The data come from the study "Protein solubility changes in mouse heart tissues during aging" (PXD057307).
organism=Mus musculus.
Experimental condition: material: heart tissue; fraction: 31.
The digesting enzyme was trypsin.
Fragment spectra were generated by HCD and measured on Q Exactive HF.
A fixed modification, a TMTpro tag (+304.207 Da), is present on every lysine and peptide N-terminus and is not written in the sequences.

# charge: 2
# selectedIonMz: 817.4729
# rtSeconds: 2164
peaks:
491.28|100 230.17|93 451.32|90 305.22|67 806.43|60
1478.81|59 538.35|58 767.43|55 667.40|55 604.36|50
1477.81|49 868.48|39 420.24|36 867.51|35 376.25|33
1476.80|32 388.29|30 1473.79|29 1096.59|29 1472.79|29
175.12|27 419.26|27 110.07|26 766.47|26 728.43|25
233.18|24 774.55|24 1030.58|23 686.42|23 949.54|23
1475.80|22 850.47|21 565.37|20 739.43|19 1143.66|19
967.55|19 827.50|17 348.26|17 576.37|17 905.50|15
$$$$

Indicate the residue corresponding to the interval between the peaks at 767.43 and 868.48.
Difference 101.05, in line with threonine (T) (residue mass 101.05).

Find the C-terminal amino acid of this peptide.
Lysine, symbol K.

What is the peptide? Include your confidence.
ADLYTVESK 99%

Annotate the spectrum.
305.22 whole tag
348.26 a1
376.25 b1
451.32 y1
491.28 b2
538.35 y2
576.37 a3
604.36 b3
667.40 y3
739.43 a4
766.47 y4
767.43 b4
850.47 b5-H2O
867.51 y5
868.48 b5
949.54 b6-H2O
967.55 b6
1030.58 y6
1096.59 b7
1143.66 y7
Looks chimeric with: DGLTDVYNK (2+, m/z 816.96): y2 565.37, y3 728.43, b5 806.43, y4 827.50, b6 905.50